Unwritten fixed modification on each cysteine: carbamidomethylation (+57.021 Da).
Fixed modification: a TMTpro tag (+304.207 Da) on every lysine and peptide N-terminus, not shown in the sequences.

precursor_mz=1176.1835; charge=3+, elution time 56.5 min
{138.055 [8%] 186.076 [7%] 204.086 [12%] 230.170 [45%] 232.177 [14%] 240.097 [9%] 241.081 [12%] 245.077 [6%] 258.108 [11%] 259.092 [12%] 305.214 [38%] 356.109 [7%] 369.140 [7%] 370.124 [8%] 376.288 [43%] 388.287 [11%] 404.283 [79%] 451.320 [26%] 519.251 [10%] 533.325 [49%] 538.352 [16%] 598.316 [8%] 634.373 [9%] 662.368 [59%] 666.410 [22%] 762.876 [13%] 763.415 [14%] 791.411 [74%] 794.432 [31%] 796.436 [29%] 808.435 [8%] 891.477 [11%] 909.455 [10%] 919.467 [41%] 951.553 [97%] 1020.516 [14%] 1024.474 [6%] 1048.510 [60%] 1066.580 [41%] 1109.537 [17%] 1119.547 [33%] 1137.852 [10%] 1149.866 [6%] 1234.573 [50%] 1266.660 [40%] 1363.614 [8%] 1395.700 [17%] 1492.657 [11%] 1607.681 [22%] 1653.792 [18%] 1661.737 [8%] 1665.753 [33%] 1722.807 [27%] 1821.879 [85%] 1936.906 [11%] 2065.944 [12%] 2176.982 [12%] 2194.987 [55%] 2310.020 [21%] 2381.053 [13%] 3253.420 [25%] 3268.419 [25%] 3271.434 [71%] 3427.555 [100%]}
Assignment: VEEEQEADEEDVS[+79.9663]EEEAEDREGASK - 0.99
PTMs: phosphorylation on S13; Chemical formula: C127[13C]14H223N32[15N]4O66P; Precursor mass error: -0.1 ppm; Intensity explained: 70%; Protein match: Thioredoxin-related transmembrane protein 1 (Tmx1, Q8VBT0); Position in protein: 233-257; Organism: Mus musculus; Precursor neutral mass: 3525.529 Da
Peak identities: 240.097 is int EQ-H2O | 241.081 is int EE-H2O | 245.077 is int DE | 258.108 is int EQ | 259.092 is int EE | 305.214 is tag ion | 376.288 is a1 | 404.283 is b1 | 451.320 is y1 | 533.325 is b2 | 538.352 is y2 | 598.316 is y8++ | 634.373 is a3 | 662.368 is b3 | 666.410 is y4 | 762.876 is y11++ | 763.415 is a4 | 791.411 is b4 | 891.477 is a5 | 919.467 is b5 | 951.553 is y6 | 1020.516 is a6 | 1048.510 is b6 | 1066.580 is y7 | 1119.547 is b7 | 1234.573 is b8 | 1266.660 is y9 | 1363.614 is b9 | 1395.700 is y10 | 1492.657 is b10 | 1607.681 is b11 | 1653.792 is y12 | 1722.807 is y13-H3PO4 | 1821.879 is y14-H3PO4 | 1936.906 is y15-H3PO4 | 2065.944 is y16-H3PO4 | 2194.987 is y17-H3PO4 | 2310.020 is y18-H3PO4 | 2381.053 is y19-H3PO4

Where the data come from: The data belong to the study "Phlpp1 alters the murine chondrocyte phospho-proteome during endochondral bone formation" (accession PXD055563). Organism of origin: Mus musculus. Sample conditions: material: chondrocytes; extract: phosphopeptide enriched (Fe-NTA); fraction: 09. Cleavage enzyme: trypsin. Measurements were performed with Orbitrap Fusion Lumos as the instrument.